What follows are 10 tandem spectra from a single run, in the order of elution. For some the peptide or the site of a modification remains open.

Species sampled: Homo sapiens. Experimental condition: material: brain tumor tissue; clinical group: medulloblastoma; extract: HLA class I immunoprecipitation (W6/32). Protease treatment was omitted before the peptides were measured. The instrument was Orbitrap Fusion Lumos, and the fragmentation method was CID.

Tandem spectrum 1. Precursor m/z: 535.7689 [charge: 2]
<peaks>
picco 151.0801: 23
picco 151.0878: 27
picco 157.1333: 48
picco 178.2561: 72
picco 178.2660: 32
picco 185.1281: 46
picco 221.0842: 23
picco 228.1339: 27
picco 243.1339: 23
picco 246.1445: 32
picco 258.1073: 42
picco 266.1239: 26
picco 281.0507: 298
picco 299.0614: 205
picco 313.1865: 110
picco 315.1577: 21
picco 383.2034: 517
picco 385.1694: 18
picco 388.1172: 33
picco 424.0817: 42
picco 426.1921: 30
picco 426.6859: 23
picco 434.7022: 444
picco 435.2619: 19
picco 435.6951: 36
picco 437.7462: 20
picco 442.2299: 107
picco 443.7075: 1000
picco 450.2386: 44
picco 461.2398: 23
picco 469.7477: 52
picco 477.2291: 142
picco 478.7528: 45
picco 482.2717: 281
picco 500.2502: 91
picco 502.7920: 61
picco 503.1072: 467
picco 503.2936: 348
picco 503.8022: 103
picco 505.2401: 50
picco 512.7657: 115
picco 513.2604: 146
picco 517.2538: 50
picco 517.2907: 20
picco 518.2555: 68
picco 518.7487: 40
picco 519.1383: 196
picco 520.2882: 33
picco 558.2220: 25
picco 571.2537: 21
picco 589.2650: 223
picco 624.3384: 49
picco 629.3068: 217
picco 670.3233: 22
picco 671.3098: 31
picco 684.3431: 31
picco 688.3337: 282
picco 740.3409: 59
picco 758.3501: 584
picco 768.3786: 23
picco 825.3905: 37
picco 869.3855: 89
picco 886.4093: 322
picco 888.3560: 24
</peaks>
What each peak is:
m/z 246.1445: y2
m/z 383.2034: y3
m/z 482.2717: y4
m/z 629.3068: y5
m/z 315.1577: y5^2
m/z 758.3501: y6
m/z 886.4093: y7
m/z 443.7075: y7^2
m/z 500.2502: y8^2
m/z 185.1281: b2
m/z 313.1865: b3
m/z 442.2299: b4
m/z 589.2650: b5
m/z 688.3337: b6
m/z 825.3905: b7
m/z 477.2291: b8^2
m/z 228.1339: y2-H2O
m/z 740.3409: y6-H2O
m/z 869.3855: y7-NH3
m/z 434.7022: y7-H2O^2
m/z 571.2537: b5-H2O
m/z 624.3384: b6-CH4SO
m/z 670.3233: b6-H2O
m/z 671.3098: b6-NH3
m/z 157.1333: a2
m/z 258.1073: internal QE
m/z 266.1239: internal HQ
Top candidate: ALQEM[Oxidation]VHQV
Reliability: 0.99

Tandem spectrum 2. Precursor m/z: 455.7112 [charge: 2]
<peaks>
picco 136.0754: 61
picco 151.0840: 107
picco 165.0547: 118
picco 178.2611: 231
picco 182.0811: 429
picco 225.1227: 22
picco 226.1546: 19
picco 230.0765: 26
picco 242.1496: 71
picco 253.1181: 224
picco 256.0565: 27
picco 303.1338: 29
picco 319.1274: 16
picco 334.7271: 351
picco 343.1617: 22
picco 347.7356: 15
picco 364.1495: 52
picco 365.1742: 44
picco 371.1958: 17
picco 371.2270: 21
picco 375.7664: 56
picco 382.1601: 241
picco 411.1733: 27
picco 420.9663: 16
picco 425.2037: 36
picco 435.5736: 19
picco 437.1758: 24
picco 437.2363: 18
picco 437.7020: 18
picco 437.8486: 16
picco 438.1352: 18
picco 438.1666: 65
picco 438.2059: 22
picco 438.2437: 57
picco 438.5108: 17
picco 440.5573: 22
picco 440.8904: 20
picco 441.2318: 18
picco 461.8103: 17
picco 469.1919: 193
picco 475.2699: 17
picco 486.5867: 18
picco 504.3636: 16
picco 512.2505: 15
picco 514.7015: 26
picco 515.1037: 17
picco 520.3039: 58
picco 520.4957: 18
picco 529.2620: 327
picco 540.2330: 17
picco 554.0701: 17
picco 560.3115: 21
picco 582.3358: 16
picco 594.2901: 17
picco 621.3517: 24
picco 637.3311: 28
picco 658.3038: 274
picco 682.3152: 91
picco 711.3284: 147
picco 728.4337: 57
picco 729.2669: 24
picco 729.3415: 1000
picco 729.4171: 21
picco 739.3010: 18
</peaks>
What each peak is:
m/z 182.0811: y1
m/z 253.1181: y2
m/z 382.1601: y3
m/z 469.1919: y4
m/z 540.2330: y5
m/z 242.1496: b2
m/z 371.1958: b3
m/z 529.2620: b5
m/z 658.3038: b6
m/z 729.3415: b7
m/z 364.1495: y3-H2O
m/z 225.1227: b2-NH3
m/z 425.2037: b4-NH3
m/z 711.3284: b7-H2O
m/z 136.0754: immonium Y
Top candidate: LQEASEAY
Reliability: 0.99

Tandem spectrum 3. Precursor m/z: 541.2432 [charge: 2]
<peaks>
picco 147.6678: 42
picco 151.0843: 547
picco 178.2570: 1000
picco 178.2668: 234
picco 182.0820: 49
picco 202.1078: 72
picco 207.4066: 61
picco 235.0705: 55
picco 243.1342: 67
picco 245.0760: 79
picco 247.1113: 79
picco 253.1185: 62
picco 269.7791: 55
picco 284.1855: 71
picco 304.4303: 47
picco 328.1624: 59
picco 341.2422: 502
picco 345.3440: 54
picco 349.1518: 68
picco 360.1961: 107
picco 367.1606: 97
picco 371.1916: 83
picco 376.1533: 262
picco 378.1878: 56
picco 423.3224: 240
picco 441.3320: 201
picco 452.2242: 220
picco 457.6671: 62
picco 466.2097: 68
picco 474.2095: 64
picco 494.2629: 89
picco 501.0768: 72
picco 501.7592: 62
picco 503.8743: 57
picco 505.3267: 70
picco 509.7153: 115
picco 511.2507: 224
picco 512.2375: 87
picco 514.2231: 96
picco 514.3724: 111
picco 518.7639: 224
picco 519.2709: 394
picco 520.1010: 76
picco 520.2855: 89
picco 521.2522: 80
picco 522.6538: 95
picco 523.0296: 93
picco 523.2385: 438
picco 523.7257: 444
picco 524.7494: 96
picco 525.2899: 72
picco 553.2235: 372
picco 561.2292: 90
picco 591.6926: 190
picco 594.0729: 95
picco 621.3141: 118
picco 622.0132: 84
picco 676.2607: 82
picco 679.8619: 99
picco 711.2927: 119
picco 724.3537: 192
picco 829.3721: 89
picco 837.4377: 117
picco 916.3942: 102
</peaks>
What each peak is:
m/z 253.1185: y2
m/z 367.1606: y3
m/z 553.2235: y5
m/z 711.2927: y7
m/z 243.1342: b2
m/z 371.1916: b3
m/z 829.3721: b8
m/z 916.3942: b9
m/z 349.1518: y3-H2O
m/z 511.2507: b5-H2O
m/z 512.2375: b5-NH3
Top candidate: LEQGTGENSF
Reliability: 0.90

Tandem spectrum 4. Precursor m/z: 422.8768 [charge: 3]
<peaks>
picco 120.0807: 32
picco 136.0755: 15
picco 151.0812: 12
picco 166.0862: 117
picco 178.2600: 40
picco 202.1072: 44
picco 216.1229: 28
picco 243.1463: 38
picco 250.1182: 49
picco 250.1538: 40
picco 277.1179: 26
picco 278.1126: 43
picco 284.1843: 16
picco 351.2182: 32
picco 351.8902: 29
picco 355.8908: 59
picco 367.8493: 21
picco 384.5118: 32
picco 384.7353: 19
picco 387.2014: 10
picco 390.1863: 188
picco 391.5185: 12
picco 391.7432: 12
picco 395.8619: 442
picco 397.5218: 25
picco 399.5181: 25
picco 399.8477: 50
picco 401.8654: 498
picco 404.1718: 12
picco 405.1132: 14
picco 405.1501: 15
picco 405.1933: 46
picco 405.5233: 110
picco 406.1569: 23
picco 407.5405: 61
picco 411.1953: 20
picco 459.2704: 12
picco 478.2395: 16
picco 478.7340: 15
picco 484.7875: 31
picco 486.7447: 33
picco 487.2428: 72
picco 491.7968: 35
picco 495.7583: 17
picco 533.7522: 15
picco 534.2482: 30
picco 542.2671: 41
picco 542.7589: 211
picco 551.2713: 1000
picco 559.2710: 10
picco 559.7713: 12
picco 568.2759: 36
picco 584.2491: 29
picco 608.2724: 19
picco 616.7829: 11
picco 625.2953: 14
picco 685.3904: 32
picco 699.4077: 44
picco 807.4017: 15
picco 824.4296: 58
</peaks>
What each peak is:
m/z 166.0862: y1
m/z 278.1126: b2
m/z 487.2428: b7^2
m/z 551.2713: b8^2
m/z 277.1179: y2-NH3
m/z 406.1569: y3-NH3
m/z 486.7447: y7-NH3^2
m/z 568.2759: y8-NH3^2
m/z 478.2395: b7-H2O^2
m/z 478.7340: b7-NH3^2
m/z 542.2671: b8-H2O^2
m/z 542.7589: b8-NH3^2
m/z 250.1182: a2
m/z 120.0807: immonium F
m/z 136.0755: immonium Y
Top candidate: NYKKFYEQF
Reliability: 0.90

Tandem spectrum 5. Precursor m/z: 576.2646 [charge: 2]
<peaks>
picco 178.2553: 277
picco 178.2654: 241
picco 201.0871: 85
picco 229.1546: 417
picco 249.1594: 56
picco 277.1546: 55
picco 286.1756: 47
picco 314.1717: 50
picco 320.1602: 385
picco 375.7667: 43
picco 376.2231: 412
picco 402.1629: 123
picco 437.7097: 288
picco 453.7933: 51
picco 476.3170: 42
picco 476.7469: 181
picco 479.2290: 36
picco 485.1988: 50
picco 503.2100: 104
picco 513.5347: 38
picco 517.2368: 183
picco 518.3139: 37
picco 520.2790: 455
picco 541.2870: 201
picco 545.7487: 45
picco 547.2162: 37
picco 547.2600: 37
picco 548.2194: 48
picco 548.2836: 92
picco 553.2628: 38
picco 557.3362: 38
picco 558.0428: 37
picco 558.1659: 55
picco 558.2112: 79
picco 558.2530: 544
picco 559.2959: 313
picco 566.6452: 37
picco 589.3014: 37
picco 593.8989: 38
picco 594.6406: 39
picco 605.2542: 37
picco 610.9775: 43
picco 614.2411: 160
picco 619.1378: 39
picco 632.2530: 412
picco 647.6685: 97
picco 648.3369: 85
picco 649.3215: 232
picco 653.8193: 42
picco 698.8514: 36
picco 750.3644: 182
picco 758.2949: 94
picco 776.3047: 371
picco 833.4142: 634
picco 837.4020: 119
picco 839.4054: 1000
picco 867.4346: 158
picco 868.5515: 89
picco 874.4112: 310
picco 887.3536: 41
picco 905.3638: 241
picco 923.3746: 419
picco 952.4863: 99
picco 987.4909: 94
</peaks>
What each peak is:
m/z 229.1546: y2
m/z 376.2231: y3
m/z 520.2790: y5
m/z 649.3215: y6
m/z 750.3644: y7
m/z 837.4020: y8
m/z 402.1629: b4
m/z 503.2100: b5
m/z 632.2530: b6
m/z 776.3047: b8
m/z 923.3746: b9
m/z 485.1988: b5-H2O
m/z 614.2411: b6-H2O
m/z 758.2949: b8-H2O
m/z 905.3638: b9-H2O
Top candidate: GEQSTEGSFPL
Reliability: 0.99

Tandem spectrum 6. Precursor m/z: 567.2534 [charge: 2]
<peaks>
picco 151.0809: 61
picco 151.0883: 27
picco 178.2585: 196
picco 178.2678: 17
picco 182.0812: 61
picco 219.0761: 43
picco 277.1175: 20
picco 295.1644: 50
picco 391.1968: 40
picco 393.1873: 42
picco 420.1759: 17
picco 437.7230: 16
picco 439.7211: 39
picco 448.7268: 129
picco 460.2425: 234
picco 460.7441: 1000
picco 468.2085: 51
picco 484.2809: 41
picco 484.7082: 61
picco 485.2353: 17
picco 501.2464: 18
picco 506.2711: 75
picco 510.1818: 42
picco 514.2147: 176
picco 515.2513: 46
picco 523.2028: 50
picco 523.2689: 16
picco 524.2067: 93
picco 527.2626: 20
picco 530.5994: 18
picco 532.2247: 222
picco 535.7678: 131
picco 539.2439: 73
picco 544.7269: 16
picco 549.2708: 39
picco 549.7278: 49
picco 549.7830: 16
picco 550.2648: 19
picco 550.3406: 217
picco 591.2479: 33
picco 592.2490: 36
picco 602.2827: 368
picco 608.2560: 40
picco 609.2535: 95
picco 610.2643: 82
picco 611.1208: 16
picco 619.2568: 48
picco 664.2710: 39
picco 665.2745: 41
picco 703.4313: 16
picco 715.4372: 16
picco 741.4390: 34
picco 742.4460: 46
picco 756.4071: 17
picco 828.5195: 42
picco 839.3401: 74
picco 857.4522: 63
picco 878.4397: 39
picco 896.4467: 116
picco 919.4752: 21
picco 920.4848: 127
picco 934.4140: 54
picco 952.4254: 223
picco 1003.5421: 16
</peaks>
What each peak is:
m/z 182.0812: y1
m/z 295.1644: y2
m/z 515.2513: y4
m/z 602.2827: y5
m/z 532.2247: b5
m/z 619.2568: b6
m/z 839.3401: b8
m/z 952.4254: b9
m/z 514.2147: b5-H2O
m/z 934.4140: b9-H2O
Top candidate: DETSVSGYIY
Reliability: 0.90

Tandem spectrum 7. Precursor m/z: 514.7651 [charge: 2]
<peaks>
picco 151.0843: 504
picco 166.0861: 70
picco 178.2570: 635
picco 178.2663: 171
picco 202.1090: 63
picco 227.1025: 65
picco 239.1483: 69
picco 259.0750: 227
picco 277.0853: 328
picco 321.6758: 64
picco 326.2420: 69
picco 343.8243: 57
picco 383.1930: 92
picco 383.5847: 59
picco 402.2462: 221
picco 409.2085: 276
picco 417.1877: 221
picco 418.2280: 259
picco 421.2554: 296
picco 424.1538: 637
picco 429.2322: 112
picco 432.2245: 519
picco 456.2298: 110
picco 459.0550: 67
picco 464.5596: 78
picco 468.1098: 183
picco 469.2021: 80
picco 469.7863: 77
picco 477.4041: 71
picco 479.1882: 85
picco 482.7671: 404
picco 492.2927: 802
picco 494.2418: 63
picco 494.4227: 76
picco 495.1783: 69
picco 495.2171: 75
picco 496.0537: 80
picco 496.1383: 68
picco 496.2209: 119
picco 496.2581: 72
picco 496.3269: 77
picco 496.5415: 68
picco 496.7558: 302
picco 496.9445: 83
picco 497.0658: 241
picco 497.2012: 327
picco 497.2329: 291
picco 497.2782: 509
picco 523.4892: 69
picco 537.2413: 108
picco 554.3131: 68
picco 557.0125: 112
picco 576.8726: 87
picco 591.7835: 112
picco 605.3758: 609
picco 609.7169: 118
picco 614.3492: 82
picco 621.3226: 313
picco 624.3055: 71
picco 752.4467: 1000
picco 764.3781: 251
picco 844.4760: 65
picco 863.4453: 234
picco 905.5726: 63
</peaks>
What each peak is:
m/z 166.0861: y1
m/z 421.2554: y3
m/z 492.2927: y4
m/z 605.3758: y5
m/z 752.4467: y6
m/z 277.0853: b2
m/z 424.1538: b3
m/z 537.2413: b4
m/z 764.3781: b6
m/z 863.4453: b7
m/z 432.2245: b7^2
m/z 259.0750: b2-H2O
m/z 482.7671: precursor-CH4SO^2
Top candidate: M[Oxidation]EFLARVF
Reliability: 0.99

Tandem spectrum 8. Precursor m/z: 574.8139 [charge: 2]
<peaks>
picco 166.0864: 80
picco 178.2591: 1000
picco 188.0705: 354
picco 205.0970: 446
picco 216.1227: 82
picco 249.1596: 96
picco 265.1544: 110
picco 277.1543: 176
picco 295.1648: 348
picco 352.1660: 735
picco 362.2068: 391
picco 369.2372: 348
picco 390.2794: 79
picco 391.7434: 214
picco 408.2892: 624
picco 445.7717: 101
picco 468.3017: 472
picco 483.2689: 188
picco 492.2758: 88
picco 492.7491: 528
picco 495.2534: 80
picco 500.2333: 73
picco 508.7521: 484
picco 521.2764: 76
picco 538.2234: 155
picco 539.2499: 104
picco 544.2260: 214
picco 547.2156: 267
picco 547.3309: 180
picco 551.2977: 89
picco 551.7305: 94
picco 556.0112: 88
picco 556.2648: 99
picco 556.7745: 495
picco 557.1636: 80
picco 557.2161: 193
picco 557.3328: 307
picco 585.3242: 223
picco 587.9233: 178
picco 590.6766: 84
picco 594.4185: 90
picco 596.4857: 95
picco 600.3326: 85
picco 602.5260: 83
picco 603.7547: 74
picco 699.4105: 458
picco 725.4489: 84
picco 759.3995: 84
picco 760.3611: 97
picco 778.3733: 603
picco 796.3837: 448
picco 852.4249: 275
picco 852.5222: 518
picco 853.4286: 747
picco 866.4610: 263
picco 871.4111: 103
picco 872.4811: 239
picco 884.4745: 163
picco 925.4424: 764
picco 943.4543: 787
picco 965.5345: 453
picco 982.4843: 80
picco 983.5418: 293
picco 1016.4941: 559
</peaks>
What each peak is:
m/z 166.0864: y1
m/z 265.1544: y2
m/z 445.7717: y8^2
m/z 544.2260: b5
m/z 884.4745: b8
m/z 983.5418: b9
m/z 492.2758: b9^2
m/z 866.4610: b8-H2O
m/z 965.5345: b9-H2O
m/z 483.2689: b9-H2O^2
Top candidate: EEIGDKVLVF
Reliability: 0.80
Other contenders: something else, 0.20

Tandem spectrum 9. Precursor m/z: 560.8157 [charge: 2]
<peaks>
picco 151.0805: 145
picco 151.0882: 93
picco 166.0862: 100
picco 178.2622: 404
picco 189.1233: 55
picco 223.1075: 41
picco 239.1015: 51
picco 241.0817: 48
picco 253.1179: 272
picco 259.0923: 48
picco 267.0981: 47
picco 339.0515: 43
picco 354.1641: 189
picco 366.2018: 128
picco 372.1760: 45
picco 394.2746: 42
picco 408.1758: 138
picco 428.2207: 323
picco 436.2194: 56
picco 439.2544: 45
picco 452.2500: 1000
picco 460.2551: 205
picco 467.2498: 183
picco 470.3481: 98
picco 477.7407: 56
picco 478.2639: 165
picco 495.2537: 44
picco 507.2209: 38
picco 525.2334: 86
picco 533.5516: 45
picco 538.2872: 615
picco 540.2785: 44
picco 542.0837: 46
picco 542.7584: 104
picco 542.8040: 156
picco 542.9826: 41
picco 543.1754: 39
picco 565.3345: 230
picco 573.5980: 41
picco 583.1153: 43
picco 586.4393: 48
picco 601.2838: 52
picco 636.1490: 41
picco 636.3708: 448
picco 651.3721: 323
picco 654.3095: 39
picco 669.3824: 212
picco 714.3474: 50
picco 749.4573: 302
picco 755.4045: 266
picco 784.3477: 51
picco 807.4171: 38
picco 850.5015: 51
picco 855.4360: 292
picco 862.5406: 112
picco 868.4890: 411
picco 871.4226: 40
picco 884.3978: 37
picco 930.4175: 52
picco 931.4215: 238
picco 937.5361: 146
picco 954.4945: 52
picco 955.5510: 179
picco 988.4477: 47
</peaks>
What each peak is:
m/z 166.0862: y1
m/z 253.1179: y2
m/z 452.2500: y4
m/z 565.3345: y5
m/z 636.3708: y6
m/z 749.4573: y7
m/z 862.5406: y8
m/z 259.0923: b2
m/z 372.1760: b3
m/z 669.3824: b6
m/z 955.5510: b9
m/z 241.0817: b2-H2O
m/z 354.1641: b3-H2O
m/z 467.2498: b4-H2O
m/z 538.2872: b5-H2O
m/z 651.3721: b6-H2O
m/z 850.5015: b8-H2O
m/z 937.5361: b9-H2O
Top candidate: EEILALKASF
Reliability: 0.99

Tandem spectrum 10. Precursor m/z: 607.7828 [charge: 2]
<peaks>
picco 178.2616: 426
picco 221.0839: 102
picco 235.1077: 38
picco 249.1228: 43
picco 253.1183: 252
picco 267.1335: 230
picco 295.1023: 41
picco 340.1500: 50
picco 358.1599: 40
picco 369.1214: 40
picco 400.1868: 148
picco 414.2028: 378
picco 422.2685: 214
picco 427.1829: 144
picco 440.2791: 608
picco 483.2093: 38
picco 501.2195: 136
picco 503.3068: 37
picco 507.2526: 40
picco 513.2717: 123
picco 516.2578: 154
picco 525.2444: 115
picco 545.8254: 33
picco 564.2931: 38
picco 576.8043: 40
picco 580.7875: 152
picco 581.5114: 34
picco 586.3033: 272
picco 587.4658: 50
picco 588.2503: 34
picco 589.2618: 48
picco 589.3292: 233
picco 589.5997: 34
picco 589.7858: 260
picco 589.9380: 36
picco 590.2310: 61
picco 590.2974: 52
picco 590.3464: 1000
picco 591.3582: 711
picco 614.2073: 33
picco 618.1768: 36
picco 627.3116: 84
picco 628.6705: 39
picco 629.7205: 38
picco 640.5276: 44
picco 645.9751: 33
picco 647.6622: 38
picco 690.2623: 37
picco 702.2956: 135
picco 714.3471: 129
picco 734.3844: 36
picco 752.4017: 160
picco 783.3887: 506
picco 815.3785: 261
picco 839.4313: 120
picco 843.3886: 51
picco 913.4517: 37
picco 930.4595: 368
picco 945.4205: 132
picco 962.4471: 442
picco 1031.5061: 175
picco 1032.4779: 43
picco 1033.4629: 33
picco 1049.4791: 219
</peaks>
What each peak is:
m/z 253.1183: y2
m/z 400.1868: y3
m/z 513.2717: y4
m/z 627.3116: y5
m/z 714.3471: y6
m/z 843.3886: y7
m/z 501.2195: b4
m/z 588.2503: b5
m/z 702.2956: b6
m/z 815.3785: b7
m/z 962.4471: b8
m/z 1049.4791: b9
m/z 235.1077: y2-H2O
m/z 483.2093: b4-H2O
m/z 945.4205: b8-NH3
Top candidate: EEIESNLFSF
Reliability: 0.99